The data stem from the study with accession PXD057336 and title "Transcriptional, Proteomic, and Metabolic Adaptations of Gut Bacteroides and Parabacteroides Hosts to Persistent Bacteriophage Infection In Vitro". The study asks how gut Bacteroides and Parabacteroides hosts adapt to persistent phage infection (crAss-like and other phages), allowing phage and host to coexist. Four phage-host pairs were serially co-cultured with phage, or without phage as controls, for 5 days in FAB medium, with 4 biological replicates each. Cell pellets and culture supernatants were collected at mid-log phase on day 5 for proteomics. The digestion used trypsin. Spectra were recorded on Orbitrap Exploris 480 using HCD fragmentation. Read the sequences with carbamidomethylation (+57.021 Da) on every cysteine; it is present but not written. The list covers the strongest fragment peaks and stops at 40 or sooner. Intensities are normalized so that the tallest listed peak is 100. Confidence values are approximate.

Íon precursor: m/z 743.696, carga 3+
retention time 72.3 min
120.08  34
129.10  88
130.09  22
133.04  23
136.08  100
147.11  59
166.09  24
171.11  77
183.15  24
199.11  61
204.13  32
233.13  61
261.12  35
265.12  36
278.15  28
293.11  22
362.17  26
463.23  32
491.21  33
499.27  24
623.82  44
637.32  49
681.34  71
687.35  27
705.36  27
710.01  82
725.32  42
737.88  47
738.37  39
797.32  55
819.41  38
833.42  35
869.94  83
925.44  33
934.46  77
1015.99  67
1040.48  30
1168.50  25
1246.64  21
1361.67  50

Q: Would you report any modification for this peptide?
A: Yes, namely deamidation on N8.

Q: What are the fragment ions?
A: 147.11: y1 +K; 278.15: y2 +M; 463.23: y4 +AN; 705.36: y6 +EI; 833.42: y7 +Q; 1246.64: y11; 623.82: y11²⁺; 1361.67: y12 +N(deam); 681.34: y12²⁺; 737.88: y13²⁺ +L; 819.41: y14²⁺ +Y; 869.94: y15²⁺ +T; 934.46: y16²⁺ +E; 1015.99: y17²⁺ +Y; 710.01: y18³⁺ +P; 199.11: b2 +TP; 362.17: b3 +Y; 491.21: b4 +E; 129.10: y1-H2O; 130.09: y1-NH3; 261.12: y2-NH3; 687.35: y6-H2O; 171.11: a2; 265.12: int. TY; 293.11: int. YE; 136.08: imm(Y)

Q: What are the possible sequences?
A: TPYETYLN(deam)GLDKQEIANMK
ID confidence: 0.99